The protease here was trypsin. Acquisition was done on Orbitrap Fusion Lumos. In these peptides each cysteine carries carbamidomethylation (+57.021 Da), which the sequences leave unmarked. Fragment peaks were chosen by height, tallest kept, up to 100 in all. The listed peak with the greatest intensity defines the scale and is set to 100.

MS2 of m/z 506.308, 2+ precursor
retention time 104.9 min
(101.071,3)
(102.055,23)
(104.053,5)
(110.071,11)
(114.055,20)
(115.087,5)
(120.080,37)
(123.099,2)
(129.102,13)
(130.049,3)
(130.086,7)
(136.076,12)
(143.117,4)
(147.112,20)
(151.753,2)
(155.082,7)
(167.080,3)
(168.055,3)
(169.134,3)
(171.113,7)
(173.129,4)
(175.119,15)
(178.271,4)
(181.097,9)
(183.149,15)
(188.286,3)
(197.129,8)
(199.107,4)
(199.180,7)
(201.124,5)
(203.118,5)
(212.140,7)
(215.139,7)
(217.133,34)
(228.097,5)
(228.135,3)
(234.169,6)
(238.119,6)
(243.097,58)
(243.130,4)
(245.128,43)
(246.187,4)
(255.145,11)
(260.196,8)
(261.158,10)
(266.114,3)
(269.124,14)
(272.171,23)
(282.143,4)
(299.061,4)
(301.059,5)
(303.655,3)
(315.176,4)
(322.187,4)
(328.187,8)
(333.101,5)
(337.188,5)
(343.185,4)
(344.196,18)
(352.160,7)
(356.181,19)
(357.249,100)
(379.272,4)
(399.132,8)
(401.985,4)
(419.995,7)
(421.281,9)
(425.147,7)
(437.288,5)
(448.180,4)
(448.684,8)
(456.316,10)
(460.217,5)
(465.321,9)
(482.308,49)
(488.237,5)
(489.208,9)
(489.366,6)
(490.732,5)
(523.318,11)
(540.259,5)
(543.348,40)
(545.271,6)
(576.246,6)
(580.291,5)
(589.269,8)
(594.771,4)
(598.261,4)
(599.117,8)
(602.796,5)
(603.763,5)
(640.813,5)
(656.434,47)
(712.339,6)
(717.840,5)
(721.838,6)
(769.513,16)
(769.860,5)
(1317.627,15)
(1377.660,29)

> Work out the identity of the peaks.
ion	m/z
y1	147.112
y2	260.196
y3	357.249
y4	456.316
y5	543.348
y6	656.434
y7	769.513
b1	114.055
b2	243.097
b3	356.181
y1-H2O	129.102
y1-NH3	130.086
a3	328.187
immonium E	102.055

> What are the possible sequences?
(ac)-AELLSVPLK (secure)

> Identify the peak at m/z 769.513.
The ion observed at m/z 769.513 is y7. It represents the last 7 residues (LLSVPLK), charge 1+.

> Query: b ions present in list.
b1, b2 and b3.